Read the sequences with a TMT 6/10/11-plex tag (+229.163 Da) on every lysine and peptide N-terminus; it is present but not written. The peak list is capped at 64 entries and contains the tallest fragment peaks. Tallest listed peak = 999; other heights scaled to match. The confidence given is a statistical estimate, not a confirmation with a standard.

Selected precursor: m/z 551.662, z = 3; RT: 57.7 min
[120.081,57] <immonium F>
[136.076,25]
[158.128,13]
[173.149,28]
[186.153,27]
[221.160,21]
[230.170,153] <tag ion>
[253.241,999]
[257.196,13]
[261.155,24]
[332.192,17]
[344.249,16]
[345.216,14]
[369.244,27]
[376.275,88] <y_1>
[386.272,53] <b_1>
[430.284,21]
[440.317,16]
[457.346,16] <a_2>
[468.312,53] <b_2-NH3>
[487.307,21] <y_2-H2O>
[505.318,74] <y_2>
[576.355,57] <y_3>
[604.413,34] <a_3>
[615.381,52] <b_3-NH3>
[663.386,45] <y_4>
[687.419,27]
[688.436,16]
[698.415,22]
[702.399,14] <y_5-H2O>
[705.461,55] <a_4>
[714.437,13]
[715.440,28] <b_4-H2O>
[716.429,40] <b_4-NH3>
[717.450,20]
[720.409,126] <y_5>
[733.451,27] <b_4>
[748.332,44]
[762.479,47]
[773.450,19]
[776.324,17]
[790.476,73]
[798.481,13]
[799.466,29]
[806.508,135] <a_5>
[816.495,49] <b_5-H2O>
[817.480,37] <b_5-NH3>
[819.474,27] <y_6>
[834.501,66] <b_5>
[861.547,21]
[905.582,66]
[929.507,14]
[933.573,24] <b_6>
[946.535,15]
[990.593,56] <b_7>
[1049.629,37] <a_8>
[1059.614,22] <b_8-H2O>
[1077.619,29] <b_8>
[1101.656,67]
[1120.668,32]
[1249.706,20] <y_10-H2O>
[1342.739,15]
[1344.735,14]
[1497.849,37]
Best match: RVFTTVGSAEK
How sure: confident
Mods: only the fixed ones
Elemental formula: C68[13C]8H127N17[15N]2O21
Calculated mass: 1651.9663 Da
Bonds covered: 8 of 10
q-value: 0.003
From protein: Fatty acid synthase (FASN, P49327)
Species: Homo sapiens
Precursor neutral mass: 1651.964 Da

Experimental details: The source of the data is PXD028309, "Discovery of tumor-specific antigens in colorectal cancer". The sample comes from Homo sapiens. CHAPS lysis, W6/32 anti-HLA class I immunoprecipitation of MHC I peptides, TMT labeling (TMT6plex cell lines, TMT10plex tissues), C18 desalting; nanoLC C18 106-min gradient, Orbitrap Exploris 480 positive mode DDA top20. Conditions of this sample: material: colon tissue (tumor and matched normal adjacent tissue); clinical group: colorectal cancer patient; extract: MHC class I immunoprecipitation (W6/32); tmt channels: normal adjacent tissue (126) and tumor (127N). Proteins were cut into peptides with trypsin. MS/MS acquired on Orbitrap Exploris 480.